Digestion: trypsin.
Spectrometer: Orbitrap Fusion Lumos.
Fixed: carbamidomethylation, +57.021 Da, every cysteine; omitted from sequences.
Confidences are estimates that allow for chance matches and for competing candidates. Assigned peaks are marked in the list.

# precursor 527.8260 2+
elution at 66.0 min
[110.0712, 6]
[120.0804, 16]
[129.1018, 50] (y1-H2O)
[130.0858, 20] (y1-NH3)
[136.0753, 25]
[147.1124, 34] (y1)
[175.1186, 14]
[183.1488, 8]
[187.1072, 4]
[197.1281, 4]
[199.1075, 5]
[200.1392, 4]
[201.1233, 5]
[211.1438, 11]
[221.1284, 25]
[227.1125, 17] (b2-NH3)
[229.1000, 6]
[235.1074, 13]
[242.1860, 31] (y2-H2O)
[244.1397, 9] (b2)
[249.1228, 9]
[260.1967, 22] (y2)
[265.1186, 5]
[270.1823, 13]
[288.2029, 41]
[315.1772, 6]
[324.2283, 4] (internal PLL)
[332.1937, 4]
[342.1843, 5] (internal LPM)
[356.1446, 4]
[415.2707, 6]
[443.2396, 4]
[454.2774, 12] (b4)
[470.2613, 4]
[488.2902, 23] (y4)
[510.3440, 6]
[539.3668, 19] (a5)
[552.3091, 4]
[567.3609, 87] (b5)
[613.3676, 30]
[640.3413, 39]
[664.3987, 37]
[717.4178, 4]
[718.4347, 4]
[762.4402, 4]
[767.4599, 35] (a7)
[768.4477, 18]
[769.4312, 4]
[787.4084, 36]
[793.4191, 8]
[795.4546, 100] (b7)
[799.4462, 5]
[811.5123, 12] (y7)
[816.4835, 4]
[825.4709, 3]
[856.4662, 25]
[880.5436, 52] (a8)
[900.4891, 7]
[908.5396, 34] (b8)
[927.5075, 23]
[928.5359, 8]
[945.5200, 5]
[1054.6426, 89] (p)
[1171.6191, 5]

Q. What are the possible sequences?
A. SRPLLPMLK, 0.99
Looks chimeric with: KAGWPIDIR, 2+, precursor 528.30. Ions: 175.1186 (y1), 200.1392 (b2), 288.2029 (y2), 443.2396 (b4), 613.3676 (y5), 799.4462 (y6), 856.4662 (y7), 927.5075 (y8)